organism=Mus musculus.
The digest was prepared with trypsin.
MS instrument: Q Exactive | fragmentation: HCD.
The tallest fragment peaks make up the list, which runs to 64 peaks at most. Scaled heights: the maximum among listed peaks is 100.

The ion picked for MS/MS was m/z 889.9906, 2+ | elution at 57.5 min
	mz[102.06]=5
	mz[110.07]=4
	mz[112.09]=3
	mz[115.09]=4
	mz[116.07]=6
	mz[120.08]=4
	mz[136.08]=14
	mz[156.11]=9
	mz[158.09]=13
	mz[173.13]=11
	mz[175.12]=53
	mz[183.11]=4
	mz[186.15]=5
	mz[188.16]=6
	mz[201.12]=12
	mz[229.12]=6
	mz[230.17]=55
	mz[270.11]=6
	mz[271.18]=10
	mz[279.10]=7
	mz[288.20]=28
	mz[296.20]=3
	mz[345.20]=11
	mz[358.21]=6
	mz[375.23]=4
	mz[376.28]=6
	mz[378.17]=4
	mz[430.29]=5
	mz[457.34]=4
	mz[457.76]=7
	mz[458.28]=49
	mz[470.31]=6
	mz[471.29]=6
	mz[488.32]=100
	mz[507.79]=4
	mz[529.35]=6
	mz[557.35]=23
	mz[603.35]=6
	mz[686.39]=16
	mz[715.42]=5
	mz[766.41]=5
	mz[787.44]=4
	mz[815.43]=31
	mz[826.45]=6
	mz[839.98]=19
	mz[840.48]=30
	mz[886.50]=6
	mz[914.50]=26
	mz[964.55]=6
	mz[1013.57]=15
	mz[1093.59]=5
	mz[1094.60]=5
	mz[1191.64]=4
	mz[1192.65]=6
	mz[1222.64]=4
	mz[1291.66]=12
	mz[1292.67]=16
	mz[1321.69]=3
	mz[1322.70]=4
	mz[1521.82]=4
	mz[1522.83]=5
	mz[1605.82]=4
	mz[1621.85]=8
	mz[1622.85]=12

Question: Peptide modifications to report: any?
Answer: Yes, this peptide has a TMT 6/10/11-plex tag on the N-terminus and succinylation on K1.

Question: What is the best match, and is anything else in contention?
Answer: (tmt)-K(succ)VEEVVYDLSIR
Probability: 0.90
Other candidates: n/a

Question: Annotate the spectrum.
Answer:
* 102.06 = E immonium
* 112.09 = R-NH3 immonium
* 136.08 = Y immonium
* 158.09 = y1-NH3
* 173.13 = int. LS-CO
* 175.12 = y1
* 183.11 = int. LS-H2O
* 201.12 = int. LS
* 229.12 = int. VE
* 230.17 = intact tag
* 271.18 = y2-NH3
* 279.10 = int. YD
* 288.20 = y2
* 358.21 = y3-NH3
* 375.23 = y3
* 378.17 = int. VYD
* 430.29 = a1
* 458.28 = b1
* 470.31 = y4-H2O
* 471.29 = y4-NH3
* 488.32 = y4
* 529.35 = a2
* 557.35 = b2
* 603.35 = y5
* 686.39 = b3
* 766.41 = y6
* 787.44 = a4
* 815.43 = b4
* 886.50 = a5
* 914.50 = b5
* 964.55 = y8
* 1013.57 = b6
* 1093.59 = y9
* 1094.60 = y9 iso1
* 1222.64 = y10
* 1291.66 = b8
* 1292.67 = b8 iso1
* 1321.69 = y11
* 1322.70 = y11 iso1

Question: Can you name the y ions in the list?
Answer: y1, y2, y3, y4, y5, y6, y8, y9, y10 and y11.